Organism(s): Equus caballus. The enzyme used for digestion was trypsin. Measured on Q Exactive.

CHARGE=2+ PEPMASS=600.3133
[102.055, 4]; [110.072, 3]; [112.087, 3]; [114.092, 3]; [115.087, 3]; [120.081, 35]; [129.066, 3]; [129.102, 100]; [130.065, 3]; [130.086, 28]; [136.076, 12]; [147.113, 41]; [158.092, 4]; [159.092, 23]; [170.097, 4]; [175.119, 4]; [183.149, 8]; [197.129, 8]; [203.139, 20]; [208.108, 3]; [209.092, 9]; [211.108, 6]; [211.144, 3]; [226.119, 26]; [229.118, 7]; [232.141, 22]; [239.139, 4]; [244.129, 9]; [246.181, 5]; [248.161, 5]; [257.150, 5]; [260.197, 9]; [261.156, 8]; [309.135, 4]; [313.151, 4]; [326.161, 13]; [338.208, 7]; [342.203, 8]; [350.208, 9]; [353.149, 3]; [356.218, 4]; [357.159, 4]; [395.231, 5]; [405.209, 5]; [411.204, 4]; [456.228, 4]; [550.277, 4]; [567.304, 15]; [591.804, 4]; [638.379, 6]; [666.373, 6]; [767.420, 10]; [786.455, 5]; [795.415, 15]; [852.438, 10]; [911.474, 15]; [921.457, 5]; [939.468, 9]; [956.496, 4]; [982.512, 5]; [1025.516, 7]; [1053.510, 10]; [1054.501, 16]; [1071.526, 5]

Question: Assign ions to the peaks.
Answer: y1 +K 147.11 | y2 +N 261.16 | y4 +GS 405.21 | b3 +[-17.0265]-QIW 411.20 | b4 +R 567.30 | b5 +V 666.37 | b6 +E 795.42 | b7 +G 852.44 | b8 +S 939.47 | b9 +N 1053.51 | y1-H2O 129.10 | y1-NH3 130.09 | y2-NH3 244.13 | b4-NH3 550.28 | b8-H2O 921.46 | a2 197.13 | a5 638.38 | a6 767.42 | a8 911.47 | a9 1025.52 | prec-NH3++ 591.80 | imm E 102.06 | imm R-NH3 112.09 | imm W 159.09

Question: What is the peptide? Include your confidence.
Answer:
  [-17.0265]-QIWRVEGSNK (prob. 99%)

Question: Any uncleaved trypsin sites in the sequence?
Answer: The sequence shows 1: after R4.

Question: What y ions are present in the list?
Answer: y1, y2 and y4.

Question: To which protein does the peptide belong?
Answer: Gelsolin (GSN, Q28372), residues 397 to 406.